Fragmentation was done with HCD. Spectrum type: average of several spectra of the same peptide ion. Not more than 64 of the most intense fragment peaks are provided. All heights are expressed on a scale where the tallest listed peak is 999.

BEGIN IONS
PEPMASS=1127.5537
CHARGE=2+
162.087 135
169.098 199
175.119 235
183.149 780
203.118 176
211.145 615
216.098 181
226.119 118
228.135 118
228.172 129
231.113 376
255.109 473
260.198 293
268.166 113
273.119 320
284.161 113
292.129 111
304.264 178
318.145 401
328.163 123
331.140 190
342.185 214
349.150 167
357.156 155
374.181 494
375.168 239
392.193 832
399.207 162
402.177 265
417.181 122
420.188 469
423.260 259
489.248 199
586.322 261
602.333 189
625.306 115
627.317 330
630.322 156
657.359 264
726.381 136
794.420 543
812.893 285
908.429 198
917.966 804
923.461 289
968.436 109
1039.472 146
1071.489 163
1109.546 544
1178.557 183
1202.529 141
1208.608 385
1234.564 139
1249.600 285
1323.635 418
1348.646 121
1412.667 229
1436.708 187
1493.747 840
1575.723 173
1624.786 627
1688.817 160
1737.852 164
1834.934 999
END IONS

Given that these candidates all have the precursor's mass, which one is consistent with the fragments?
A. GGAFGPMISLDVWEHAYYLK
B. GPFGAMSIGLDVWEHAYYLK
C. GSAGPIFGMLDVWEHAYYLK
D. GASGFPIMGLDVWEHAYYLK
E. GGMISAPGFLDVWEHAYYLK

D
Matched b and y ion counts: 10 for A, 11 for B, 15 for C, 20 for D and 11 for E.

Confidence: high, 99%
What each peak is: 183.15 is int. PI-CO, 211.15 is int. PI, 216.10 is b3+, 255.11 is b4-H2O+, 260.20 is y2+, 273.12 is b4+, 292.13 is int. SGF, 342.19 is int. PIM, 392.19 is a5+, 399.21 is int. PIMG, 402.18 is b5-H2O+, 417.18 is int. MGLD, 420.19 is b5+, 423.26 is y3+, 489.25 is int. FPIM, 586.32 is y4+, 602.33 is a7+, 627.32 is int. PIMGLD, 630.32 is b7+, 657.36 is y5+, 794.42 is y6+, 812.89 is y13++, 917.97 is y15++, 923.46 is y7+, 1109.55 is y8+, 1208.61 is y9+, 1323.64 is y10+, 1436.71 is y11+, 1493.75 is y12+, 1624.79 is y13+, 1737.85 is y14+, 1834.93 is y15+